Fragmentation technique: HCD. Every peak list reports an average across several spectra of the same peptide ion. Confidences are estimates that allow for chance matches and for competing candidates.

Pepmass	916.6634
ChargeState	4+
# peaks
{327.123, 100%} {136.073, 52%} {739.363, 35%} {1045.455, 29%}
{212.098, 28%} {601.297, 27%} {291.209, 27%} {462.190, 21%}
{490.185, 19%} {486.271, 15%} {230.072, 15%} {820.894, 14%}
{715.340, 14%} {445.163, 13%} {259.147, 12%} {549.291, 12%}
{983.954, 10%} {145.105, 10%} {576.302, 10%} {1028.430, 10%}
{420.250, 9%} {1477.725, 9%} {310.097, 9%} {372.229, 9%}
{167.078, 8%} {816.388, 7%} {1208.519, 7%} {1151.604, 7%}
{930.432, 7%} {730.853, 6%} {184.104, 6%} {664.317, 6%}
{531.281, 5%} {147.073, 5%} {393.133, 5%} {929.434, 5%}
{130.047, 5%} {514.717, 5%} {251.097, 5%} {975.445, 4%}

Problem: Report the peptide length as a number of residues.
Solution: Residue count: 27.

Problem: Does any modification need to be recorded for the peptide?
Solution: Yes. On the peptide: an iTRAQ 4-plex tag on the N-terminus, an iTRAQ 4-plex tag on K23 and an iTRAQ 4-plex tag on K27.

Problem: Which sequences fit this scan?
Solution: [+144.1021]-NLNDNTNDYPNDYPNDYPNDNTK[+144.1021]DEEK[+144.1021], almost certain, 99%

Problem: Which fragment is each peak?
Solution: 291.209 y1, 420.250 y2, 549.291 y3, 664.317 y4, 1151.604 y7, 576.302 y7^2, 1477.725 y10, 739.363 y10^2, 820.894 y11^2, 983.954 y14^2, 259.147 b1, 372.229 b2, 486.271 b3, 601.297 b4, 715.340 b5, 816.388 b6, 930.432 b7, 1045.455 b8, 1208.519 b9, 531.281 y3-H2O, 730.853 y10-NH3^2, 975.445 y14-NH3^2, 1028.430 b8-NH3, 184.104 PN-CO internal, 212.098 PN internal, 230.072 ND internal, 327.123 PND internal, 393.133 NDY internal, 445.163 NDNT internal, 490.185 NDYP internal, 136.073 imm(Y), 145.105 whole tag